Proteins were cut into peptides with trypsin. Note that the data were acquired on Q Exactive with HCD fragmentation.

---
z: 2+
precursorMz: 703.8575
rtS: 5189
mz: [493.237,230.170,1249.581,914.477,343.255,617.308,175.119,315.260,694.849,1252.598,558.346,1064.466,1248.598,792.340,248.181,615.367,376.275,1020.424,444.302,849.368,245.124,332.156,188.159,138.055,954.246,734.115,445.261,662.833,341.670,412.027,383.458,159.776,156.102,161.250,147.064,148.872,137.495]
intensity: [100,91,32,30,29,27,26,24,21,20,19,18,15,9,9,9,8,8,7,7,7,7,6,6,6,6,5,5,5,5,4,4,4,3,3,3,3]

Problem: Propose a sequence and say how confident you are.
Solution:
1) (+229.16)-LTNGPSN(+0.98)GSSSR - almost certain

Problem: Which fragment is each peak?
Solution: 493.24 [y5], 230.17 [tag ion], 914.48 [b7], 343.26 [b1], 175.12 [y1], 315.26 [a1], 694.85 [precursor-H2O++], 558.35 [b3], 1064.47 [y11], 615.37 [b4], 444.30 [b2], 849.37 [y9], 245.12 [y2-NH3], 332.16 [y3-NH3]

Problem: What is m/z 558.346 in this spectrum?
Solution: At m/z 558.346 the ion is b3, which denotes the first 3 residues (LTN), charge 1+.